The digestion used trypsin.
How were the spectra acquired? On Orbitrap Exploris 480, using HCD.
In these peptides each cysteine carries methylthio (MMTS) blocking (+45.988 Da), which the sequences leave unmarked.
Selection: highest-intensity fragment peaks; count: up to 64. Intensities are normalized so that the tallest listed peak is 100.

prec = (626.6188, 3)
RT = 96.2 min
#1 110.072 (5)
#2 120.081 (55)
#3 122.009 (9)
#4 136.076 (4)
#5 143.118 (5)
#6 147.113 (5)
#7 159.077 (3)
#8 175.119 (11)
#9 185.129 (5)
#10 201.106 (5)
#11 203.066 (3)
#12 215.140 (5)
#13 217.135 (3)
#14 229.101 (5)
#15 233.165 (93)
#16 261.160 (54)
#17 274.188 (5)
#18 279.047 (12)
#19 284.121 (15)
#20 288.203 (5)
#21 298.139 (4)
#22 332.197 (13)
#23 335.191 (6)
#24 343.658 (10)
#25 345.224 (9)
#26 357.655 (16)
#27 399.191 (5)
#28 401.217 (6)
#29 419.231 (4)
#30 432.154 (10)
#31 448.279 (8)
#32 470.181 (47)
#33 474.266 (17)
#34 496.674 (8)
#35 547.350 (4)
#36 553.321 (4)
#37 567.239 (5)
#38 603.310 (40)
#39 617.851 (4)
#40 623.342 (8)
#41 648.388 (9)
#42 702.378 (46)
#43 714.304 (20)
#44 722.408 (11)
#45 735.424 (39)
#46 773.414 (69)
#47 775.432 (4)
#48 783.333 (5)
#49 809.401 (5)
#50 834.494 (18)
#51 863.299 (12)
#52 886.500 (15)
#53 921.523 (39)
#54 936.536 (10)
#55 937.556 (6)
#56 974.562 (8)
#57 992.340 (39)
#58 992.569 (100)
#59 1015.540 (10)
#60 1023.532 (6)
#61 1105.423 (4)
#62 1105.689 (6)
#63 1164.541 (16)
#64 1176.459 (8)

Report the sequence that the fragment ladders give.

At charge 3+, a precursor m/z of 626.6188 gives a neutral mass of 1876.835 Da.

y series, C-terminal end first, starting from the mass of water plus a proton (19.018):
y1 175.119: +156.101 = R
y2 274.188: +99.069 = V
y3 345.224: +71.036 = A
y4 474.266: +129.042 = E
y5 603.310: +129.044 = E
y6 702.378: +99.068 = V
y7 773.414: +71.036 = A
y8 886.500: +113.086 = L/I
y9 1015.540: +129.040 = E
y10 1164.541: +149.001 = C(+45.99)
Delta mass, final y ion to intact peptide (MH+): 713.30 = unidentified residues

b ladder from the N-terminus, baseline proton = 1.007:
b 470.181: +469.174 = unidentified residues
b 567.239: +97.058 = P
b 714.304: +147.065 = F
b 863.299: +148.995 = C(+45.99)
b 992.340: +129.041 = E
b 1105.423: +113.083 = L/I
b 1176.459: +71.036 = A

Reading, N- to C-terminus: [469.174 Da]PFCELAVEEAVR (unresolved stretches are given as masses). Each L may be isoleucine.

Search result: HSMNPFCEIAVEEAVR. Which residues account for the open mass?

- HSMN: calculated 469.174, observed 469.174
Its calculated mass is 1876.827 Da, and the precursor gives 1876.835.

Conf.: 99%
Peak assignments:
110.072 → imm H
120.081 → imm F
175.119 → y1
185.129 → internal-IA
274.188 → y2
279.047 → internal-CE
284.121 → b5^2
345.224 → y3
357.655 → b6^2
432.154 → b7^2
470.181 → b4
474.266 → y4
496.674 → b8^2
567.239 → b5
603.310 → y5
702.378 → y6
714.304 → b6
773.414 → y7
863.299 → b7
886.500 → y8
992.340 → b8
1015.540 → y9
1105.423 → b9
1164.541 → y10
1176.459 → b10
Probable co-eluting peptide: FLASVSTVLTSK, 2+, precursor 626.86. Ions: y1 147.113, b2 261.160, b3 332.197, y3 335.191, b4 419.231, y4 448.279, y6 648.388, y7 735.424, y8 834.494, y9 921.523